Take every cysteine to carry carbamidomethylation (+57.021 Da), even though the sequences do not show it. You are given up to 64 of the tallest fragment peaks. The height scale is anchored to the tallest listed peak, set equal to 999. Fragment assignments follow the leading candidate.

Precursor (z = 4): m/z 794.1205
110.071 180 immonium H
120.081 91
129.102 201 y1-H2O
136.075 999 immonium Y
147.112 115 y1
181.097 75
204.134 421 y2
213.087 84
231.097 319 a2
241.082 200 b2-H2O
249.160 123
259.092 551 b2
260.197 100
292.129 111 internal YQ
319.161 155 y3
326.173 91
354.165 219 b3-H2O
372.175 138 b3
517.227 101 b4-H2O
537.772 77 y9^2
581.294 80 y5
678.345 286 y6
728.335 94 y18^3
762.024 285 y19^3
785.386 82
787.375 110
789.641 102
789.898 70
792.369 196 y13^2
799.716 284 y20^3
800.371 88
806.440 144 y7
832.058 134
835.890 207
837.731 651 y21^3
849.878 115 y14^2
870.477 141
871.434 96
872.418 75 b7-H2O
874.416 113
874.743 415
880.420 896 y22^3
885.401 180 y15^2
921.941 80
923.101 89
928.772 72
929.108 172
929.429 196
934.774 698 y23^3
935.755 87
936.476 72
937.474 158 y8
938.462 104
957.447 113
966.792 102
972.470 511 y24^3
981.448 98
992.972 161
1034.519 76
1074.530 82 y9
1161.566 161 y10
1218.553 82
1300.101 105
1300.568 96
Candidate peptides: {"EELYQNLTREQADYCVSHMKPYVDGK": "99%"}
Monoisotopic mass: 3172.4594 Da
Precursor error: -2.0 ppm
Explained intensity: 69%
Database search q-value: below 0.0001
Precursor neutral mass: 3172.453 Da
Order not fixed by the main ion series: R9-Q11, Y14-V16, Y22-V23

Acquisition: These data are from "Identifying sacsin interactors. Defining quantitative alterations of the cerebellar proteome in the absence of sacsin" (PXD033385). Species listed for the study: Homo sapiens and Mus musculus. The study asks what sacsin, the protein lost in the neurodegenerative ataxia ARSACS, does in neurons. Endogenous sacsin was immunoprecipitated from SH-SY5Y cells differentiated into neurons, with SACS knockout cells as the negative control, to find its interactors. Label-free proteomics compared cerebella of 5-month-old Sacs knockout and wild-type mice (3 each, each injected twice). Digestion protease: trypsin. The experiment used HCD for fragmentation.